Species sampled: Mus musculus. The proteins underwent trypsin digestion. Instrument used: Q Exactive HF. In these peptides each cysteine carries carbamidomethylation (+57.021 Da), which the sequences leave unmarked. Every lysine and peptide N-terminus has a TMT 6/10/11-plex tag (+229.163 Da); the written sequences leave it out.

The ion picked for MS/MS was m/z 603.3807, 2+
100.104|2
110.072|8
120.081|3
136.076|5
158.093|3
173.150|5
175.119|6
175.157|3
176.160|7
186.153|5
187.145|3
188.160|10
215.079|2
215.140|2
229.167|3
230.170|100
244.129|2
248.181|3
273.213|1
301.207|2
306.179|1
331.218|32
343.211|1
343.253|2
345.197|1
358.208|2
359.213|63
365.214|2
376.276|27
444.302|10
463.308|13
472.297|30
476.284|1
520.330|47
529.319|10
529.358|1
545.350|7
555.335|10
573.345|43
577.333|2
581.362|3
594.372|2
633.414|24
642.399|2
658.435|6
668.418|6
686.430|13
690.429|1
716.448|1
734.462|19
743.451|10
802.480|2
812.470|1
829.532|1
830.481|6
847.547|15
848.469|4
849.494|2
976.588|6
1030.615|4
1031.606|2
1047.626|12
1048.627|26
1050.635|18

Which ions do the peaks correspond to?
376.276 y1 +K | 463.308 y2 +S | 520.330 y3 +G | 633.414 y4 +I | 734.462 y5 +T | 847.547 y6 +L | 359.213 b1 +E | 472.297 b2 +L | 573.345 b3 +T | 686.430 b4 +I | 743.451 b5 +G | 830.481 b6 +S | 716.448 y5-18 | 829.532 y6-18 | 555.335 b3-18 | 668.418 b4-18 | 812.470 b6-18 | 331.218 a1 | 444.302 a2 | 545.350 a3 | 658.435 a4 | 594.372 p-18(2+) | 187.145 int. LT-28 | 215.140 int. LT | 230.170 cleaved tag

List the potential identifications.
ELTIGSK
Certainty: 99%

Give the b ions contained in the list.
b1, b2, b3, b4, b5 and b6.

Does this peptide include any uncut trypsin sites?
There are none.

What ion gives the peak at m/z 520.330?
At m/z 520.330 the ion is y3, which denotes the last 3 residues (GSK), charge 1+.